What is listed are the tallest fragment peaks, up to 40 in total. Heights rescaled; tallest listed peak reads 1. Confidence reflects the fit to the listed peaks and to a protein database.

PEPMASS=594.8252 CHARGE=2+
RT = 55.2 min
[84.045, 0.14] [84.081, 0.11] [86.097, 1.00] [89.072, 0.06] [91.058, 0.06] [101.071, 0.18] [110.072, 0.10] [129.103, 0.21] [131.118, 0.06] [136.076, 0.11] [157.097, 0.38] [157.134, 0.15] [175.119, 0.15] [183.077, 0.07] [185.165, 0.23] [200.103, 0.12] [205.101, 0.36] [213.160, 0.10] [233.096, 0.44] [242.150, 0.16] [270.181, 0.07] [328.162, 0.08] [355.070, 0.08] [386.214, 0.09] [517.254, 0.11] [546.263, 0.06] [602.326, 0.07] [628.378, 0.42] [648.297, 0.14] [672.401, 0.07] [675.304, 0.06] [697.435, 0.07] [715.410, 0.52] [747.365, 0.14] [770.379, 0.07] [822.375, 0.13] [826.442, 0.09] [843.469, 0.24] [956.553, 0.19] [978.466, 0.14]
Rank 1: TMLQSPASVVR
Certainty: very high, 99%
PTMs: none
Precursor mass error: +2.2 ppm
Matched intensity: 55%
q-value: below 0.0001
Protein's organism: Dicentrarchus labrax
Residues the ladder does not order: T1-M2, P6-V10
Ion assignments:
immonium Q-NH3: 84.045
immonium L/I: 86.097
immonium Q: 101.071
y1: 175.119
a2: 205.101
b2: 233.096
internal LQ: 242.150
y6: 628.378
y7: 715.410
y8-NH3: 826.442
y8: 843.469
y9: 956.553

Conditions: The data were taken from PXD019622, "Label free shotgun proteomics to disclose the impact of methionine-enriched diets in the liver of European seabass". The sample material stems from Dicentrarchus labrax. Sample details: material: liver; time: 85 days of feeding. Proteins were cut into peptides with trypsin. The instrument in this experiment was Q Exactive.